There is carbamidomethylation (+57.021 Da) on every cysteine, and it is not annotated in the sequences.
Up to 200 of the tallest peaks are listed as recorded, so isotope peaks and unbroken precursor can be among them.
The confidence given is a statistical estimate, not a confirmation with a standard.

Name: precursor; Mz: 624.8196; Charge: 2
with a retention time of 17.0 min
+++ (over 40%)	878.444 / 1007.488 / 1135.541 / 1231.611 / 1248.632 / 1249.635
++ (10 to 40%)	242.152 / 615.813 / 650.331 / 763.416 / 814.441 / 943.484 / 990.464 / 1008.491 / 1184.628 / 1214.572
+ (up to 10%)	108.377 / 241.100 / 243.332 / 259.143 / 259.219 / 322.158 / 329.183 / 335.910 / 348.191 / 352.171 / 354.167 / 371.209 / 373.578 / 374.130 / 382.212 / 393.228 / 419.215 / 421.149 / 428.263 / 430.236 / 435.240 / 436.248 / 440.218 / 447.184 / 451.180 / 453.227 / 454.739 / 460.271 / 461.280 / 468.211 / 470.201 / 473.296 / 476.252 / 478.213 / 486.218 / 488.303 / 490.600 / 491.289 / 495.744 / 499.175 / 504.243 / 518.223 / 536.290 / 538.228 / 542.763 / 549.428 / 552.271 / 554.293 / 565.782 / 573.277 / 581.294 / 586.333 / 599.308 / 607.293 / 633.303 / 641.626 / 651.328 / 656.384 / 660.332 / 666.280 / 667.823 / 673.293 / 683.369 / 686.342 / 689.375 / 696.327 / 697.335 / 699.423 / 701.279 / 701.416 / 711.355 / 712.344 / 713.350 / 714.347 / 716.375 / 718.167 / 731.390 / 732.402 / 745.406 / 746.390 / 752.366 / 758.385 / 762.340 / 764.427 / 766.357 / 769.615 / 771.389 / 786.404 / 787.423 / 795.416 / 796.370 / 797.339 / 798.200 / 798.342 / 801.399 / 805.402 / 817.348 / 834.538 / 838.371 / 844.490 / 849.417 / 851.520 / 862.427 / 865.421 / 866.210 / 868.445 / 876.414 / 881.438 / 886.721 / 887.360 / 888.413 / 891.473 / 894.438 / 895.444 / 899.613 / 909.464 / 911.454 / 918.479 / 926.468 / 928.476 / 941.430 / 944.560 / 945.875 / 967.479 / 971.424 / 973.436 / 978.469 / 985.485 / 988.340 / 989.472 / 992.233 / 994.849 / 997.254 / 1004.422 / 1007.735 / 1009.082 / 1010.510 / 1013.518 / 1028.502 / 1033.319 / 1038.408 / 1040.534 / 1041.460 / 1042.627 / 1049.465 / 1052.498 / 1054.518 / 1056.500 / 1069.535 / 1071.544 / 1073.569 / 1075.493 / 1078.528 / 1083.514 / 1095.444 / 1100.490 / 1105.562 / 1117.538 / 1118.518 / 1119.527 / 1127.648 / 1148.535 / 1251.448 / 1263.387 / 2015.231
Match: LQEDLNTIM[+15.9949]R (99%)
Calculated mass: 1247.6180 Da
Precursor error: +5.3 ppm
Intensity explained: 64%
Cleavages seen: 8 of 9
Fragment ions: 242.152 is b2; 322.158 is y2; 329.183 is internal LNT; 354.167 is b3-NH3; 382.212 is y6++; 435.240 is y3; 468.211 is b4-H2O; 486.218 is b4; 504.243 is y8++; 536.290 is y4; 581.294 is b5-H2O; 586.333 is y5-CH4SO; 599.308 is b5; 615.813 is p-H2O++; 633.303 is y5-NH3; 650.331 is y5; 696.327 is b6-NH3; 697.335 is b6-NH3 iso1; 699.423 is y6-CH4SO; 713.350 is b6; 714.347 is b6 iso1; 745.406 is y6-H2O; 746.390 is y6-NH3; 763.416 is y6; 814.441 is y7-CH4SO; 878.444 is y7; 909.464 is b8-H2O; 943.484 is y8-CH4SO; 989.472 is y8-H2O; 990.464 is y8-NH3; 1007.488 is y8; 1008.491 is y8 iso1; 1056.500 is b9-H2O; 1071.544 is y9-CH4SO; 1117.538 is y9-H2O; 1118.518 is y9-NH3; 1119.527 is y9-NH3 iso1; 1135.541 is y9; 1248.632 is p; 1249.635 is p iso1

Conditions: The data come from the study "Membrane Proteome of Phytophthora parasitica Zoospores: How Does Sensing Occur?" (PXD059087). Taxonomy: Phytophthora nicotianae. Sample conditions: material: zoospore flagella membrane fraction; time: zoospore stage; medium: V8 liquid medium, then 2% water agar for 7 days, zoospores released in water; extract: membrane-enriched (Mem-PER), SDS-PAGE gel band in-gel tryptic digest. The proteins were cleaved with trypsin. Analysis was carried out on timsTOF Pro.